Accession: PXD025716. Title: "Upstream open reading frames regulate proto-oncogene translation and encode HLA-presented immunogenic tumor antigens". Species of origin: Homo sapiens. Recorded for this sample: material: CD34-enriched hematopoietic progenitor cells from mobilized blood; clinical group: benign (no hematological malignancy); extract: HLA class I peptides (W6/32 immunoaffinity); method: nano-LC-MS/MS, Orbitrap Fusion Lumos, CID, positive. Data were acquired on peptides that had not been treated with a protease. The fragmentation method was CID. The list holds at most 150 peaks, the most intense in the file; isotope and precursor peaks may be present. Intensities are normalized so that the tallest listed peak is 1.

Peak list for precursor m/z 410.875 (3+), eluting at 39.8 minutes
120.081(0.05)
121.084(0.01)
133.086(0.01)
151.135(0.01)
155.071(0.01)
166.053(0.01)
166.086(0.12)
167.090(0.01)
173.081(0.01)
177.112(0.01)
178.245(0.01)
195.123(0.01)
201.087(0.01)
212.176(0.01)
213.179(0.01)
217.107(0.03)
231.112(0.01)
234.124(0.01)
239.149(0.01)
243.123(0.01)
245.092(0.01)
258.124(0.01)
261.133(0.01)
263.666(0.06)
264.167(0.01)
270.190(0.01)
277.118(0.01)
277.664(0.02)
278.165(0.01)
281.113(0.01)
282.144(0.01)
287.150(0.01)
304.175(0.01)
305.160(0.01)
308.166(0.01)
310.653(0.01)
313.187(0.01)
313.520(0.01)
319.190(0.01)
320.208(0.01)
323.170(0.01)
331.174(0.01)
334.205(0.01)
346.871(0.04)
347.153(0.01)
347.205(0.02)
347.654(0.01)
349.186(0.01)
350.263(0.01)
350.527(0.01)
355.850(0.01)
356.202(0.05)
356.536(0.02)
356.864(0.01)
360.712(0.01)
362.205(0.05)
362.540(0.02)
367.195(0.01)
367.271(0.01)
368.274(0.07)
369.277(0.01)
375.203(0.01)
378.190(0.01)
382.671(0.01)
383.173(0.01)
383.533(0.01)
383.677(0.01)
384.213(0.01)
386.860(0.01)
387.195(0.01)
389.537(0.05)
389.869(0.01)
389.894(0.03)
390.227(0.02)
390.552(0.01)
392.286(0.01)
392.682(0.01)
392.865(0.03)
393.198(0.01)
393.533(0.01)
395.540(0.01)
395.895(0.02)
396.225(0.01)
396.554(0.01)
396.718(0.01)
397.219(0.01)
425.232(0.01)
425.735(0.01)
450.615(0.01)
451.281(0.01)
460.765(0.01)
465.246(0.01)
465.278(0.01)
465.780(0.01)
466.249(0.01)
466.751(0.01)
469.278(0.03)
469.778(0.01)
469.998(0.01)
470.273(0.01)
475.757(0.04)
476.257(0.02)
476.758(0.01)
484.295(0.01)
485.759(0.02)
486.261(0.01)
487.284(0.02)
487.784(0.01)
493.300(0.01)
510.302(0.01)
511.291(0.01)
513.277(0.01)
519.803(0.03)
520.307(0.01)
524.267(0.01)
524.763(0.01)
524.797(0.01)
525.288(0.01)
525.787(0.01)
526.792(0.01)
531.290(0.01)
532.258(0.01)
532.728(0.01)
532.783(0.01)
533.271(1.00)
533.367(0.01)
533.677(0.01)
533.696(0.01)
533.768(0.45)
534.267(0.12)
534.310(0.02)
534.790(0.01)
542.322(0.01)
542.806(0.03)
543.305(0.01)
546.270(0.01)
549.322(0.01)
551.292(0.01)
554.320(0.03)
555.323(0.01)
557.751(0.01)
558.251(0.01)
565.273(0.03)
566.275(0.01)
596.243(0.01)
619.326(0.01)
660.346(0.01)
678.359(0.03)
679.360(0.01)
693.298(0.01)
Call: ARIELHETDF, 0.60
Observed mass: 1229.603 Da
Peak annotations: 533.271 [b9++], 166.086 [y1], 120.081 [imm(F)], 475.757 [b8++], 476.257 [b8++ 13C], 167.090 [y1 13C], 281.113 [y2], 466.751 [b8-H2O++], 425.232 [b7++], 360.712 [b6++], 476.758 [b8++ 13C2], 270.190 [int(RI)], 425.735 [b7++ 13C], 524.267 [b9-H2O++], 470.273 [b4], 387.195 [y9+++], 121.084 [imm(F) 13C]